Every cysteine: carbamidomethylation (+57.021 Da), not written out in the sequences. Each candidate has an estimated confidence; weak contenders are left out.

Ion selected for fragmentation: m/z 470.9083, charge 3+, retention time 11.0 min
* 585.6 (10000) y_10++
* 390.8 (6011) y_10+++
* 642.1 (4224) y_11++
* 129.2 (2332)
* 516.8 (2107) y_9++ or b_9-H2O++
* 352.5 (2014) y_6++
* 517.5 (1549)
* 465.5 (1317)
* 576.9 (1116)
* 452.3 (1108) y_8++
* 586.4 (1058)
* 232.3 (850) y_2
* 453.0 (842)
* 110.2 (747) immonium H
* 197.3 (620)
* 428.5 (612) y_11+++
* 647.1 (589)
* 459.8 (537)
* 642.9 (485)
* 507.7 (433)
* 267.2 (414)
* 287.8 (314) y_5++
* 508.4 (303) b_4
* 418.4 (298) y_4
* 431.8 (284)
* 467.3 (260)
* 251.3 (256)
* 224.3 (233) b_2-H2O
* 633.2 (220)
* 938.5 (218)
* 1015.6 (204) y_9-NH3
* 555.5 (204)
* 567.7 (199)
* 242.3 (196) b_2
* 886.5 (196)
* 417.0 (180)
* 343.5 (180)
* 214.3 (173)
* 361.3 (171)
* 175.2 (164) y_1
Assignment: KIHEAEERGEGR (very strong)
Mods: none; Theoretical neutral mass: 1409.7011 Da; Error: +1.4 ppm; Matched intensity: 68%; Backbone bonds with an ion: 8 of 11; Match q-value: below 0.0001; Protein: Microneme protein MIC11 (MIC11, A0A125YJF8); Organism: Toxoplasma gondii; Measured neutral mass: 1409.703 Da

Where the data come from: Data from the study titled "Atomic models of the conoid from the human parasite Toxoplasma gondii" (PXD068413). Species of origin: Toxoplasma gondii. Protein digestion was performed with trypsin. The instrument was Orbitrap Eclipse. The fragment scans are low resolution (about ±0.5 m/z).